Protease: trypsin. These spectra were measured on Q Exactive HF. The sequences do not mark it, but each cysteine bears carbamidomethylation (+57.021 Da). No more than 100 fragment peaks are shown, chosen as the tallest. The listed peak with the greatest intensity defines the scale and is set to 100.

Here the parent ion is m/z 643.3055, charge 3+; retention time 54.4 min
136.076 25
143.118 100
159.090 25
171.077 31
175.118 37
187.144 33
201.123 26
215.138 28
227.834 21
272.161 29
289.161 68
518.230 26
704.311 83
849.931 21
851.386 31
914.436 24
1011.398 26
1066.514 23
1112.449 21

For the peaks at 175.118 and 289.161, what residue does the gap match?
Peak-to-peak difference 114.043; matches asparagine (N), residue mass 114.043.

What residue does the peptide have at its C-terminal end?
R, arginine.

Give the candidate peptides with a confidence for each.
GITITSAATTCFWNDNR, 0.99

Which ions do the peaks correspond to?
m/z 143.118: a(2)
m/z 159.090: immonium W
m/z 175.118: y(1)
m/z 187.144: IT-CO internal
m/z 215.138: IT internal
m/z 272.161: b(3)
m/z 289.161: y(2)
m/z 518.230: y(4)
m/z 704.311: y(5)
m/z 851.386: y(6)
m/z 1011.398: y(7)
m/z 1112.449: y(8)